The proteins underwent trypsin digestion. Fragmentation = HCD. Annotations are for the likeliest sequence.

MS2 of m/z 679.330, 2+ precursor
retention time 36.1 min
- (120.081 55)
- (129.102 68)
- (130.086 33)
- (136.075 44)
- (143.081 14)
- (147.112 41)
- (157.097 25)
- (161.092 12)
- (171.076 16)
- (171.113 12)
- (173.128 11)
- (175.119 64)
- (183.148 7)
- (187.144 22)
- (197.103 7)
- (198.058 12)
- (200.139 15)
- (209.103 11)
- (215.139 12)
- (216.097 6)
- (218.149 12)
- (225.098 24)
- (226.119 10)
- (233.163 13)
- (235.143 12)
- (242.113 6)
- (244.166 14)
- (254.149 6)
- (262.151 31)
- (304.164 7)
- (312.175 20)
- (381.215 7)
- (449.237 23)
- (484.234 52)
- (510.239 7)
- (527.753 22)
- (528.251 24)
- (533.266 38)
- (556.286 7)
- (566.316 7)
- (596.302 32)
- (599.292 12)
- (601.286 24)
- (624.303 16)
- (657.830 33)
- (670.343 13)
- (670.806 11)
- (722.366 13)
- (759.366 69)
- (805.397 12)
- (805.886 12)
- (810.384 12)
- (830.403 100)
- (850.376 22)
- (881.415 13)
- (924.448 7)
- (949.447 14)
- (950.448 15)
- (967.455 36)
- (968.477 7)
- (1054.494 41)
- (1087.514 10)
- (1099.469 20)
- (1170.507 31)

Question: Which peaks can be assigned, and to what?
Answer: 175.12 y1 +R; 312.18 y2 +H; 449.24 y3 +H; 596.30 y4 +F; 759.37 y5 +Y; 830.40 y6 +A; 967.46 y7 +H; 484.23 y7++; 1054.49 y8 +S; 527.75 y8++; 601.29 y9++ +F; 157.10 b1 +(carb)-I; 304.16 b2 +F; 528.25 b4 +SH; 599.29 b5 +A; 510.24 b4-H2O; 129.10 a1; 197.10 internal SH-CO; 209.10 internal HA; 225.10 internal SH; 120.08 immonium F; 136.08 immonium Y

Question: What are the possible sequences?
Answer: (carb)-IFSHAYFHHR
Certainty: 99%

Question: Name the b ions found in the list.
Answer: b1, b2, b4 and b5.

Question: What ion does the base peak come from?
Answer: It is y6 at m/z 830.403: the last 6 residues (AYFHHR), charge 1+.

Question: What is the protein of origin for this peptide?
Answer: MOB-like protein phocein (MOB4, Q9Y3A3), residues 166 to 175.